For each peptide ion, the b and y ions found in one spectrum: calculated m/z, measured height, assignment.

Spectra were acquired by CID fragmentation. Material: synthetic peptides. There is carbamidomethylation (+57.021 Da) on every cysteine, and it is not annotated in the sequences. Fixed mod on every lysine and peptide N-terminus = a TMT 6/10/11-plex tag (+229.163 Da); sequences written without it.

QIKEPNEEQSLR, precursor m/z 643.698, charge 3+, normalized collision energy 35
```text
288.203=2 "y2+"
358.229=15 "b1+"
375.235=2 "y3+"
414.789=17 "b3++"
471.313=8 "b2+"
479.310=100 "b4++"
486.741=4 "y8++"
503.294=21 "y4+"
527.837=4 "b5++"
584.858=22 "b6++"
632.336=20 "y5+"
649.379=10 "b7++"
713.901=38 "b8++"
729.891=20 "y10++"
761.379=5 "y6+"
777.930=26 "b9++"
786.433=30 "y11++"
821.446=34 "b10++"
828.571=1 "b3+"
875.422=3 "y7+"
877.988=24 "b11++"
957.613=6 "b4+"
972.474=44 "y8+"
1101.517=4 "y9+"
```

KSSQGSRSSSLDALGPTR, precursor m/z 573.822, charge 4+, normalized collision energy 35
```text
175.119=3 "y1+"
276.167=2 "y2+"
294.218=2 "b1++"
337.734=2 "b2++"
373.219=3 "y3+"
381.250=2 "b3++"
397.240=7 "b7+++"
420.562=2 "y12+++"
426.251=2 "b8+++"
430.241=19 "y4+"
445.279=5 "b4++"
455.261=2 "b9+++"
473.790=3 "b5++"
484.272=5 "b10+++"
508.772=2 "y10++"
511.266=1 "y15+++"
517.306=5 "b6++"
521.967=4 "b11+++"
540.276=2 "y16+++"
543.325=10 "y5+"
552.288=9 "y11++"
560.309=100 "b12+++"
583.988=25 "b13+++"
587.428=3 "b1+"
595.356=1 "b7++"
614.362=41 "y6+"
621.683=15 "b14+++"
630.339=5 "y12++"
640.690=27 "b15+++"
673.041=3 "b16+++"
674.460=6 "b2+"
682.388=2 "b9++"
702.365=6 "y14++"
706.723=17 "b17+++"
725.904=3 "b10++"
729.389=7 "y7+"
761.492=9 "b3+"
766.395=2 "y15++"
782.446=3 "b11++"
809.911=3 "y16++"
839.960=13 "b12++"
842.473=2 "y8+"
853.427=7 "y17++"
875.478=16 "b13++"
929.505=1 "y9+"
932.020=2 "b14++"
960.531=7 "b15++"
1016.537=1 "y10+"
1103.569=2 "y11+"
```

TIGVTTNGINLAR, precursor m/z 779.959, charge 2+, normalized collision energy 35
```text
331.218=38 "b1+"
359.240=5 "y3+"
444.302=34 "b2+"
473.283=11 "y4+"
501.323=39 "b3+"
529.801=3 "y10++"
558.312=1 "y11++"
586.367=5 "y5+"
600.392=53 "b4+"
614.854=3 "y12++"
643.389=14 "y6+"
701.440=31 "b5+"
757.432=26 "y7+"
802.487=7 "b6+"
858.479=26 "y8+"
916.530=15 "b7+"
959.527=72 "y9+"
973.552=20 "b8+"
1058.595=28 "y10+"
1086.636=23 "b9+"
1115.617=100 "y11+"
1200.679=15 "b10+"
1228.701=59 "y12+"
1313.763=11 "b11+"
1384.800=23 "b12+"
```

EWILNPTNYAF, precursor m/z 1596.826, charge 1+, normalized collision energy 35
```text
545.292=17 "b2+"
658.376=27 "b3+"
712.330=4 "y6+"
771.460=38 "b4+"
826.373=2 "y7+"
885.503=100 "b5+"
939.457=1 "y8+"
982.556=4 "b6+"
1083.604=9 "b7+"
1197.646=30 "b8+"
1238.620=4 "y10+"
1360.710=64 "b9+"
1431.747=57 "b10+"
```